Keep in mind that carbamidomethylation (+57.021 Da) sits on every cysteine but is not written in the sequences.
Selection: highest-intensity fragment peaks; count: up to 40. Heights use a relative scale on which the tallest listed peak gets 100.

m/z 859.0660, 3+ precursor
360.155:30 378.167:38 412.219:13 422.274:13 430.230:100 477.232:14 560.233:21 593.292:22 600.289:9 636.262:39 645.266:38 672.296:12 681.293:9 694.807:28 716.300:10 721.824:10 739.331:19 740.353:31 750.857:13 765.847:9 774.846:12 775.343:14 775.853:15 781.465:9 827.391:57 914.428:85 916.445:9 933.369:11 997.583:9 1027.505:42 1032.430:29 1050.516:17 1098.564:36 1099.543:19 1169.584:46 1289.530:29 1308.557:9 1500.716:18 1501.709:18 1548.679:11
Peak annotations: 412.219 = y4-H2O, 430.230 = y4, 560.233 = b10²⁺, 593.292 = y5, 645.266 = b12-H2O²⁺, 694.807 = b13-H2O²⁺, 739.331 = b14²⁺, 740.353 = y6, 765.847 = b15-H2O²⁺, 774.846 = b15²⁺, 775.343 = b15²⁺ isotope, 827.391 = y7, 914.428 = y8, 933.369 = b8, 1027.505 = y9, 1032.430 = b9, 1098.564 = y10, 1169.584 = y11, 1289.530 = b12-H2O, 1548.679 = b15
Call: YDAHPMSMVSSTVAALSSFYPDAK
Confidence in the match: highly likely, 90%
Other candidates: -
Mass error: -0.3 ppm | Intensity explained: 67% | Bond coverage: 11 of 23 | Source protein: Citrate synthase (gltA, Q1D6L0) | Protein positions: 130-153 | Residues whose order the peaks leave open: Y1-M8, S11-V13, P21-K24

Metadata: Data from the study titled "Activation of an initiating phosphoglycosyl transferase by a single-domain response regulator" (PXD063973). The sample was prepared from Myxococcus xanthus DK 1622. The sample: strain: DK1622 background; material: cells. The protease used was trypsin. Acquired on Orbitrap Exploris 480 with HCD.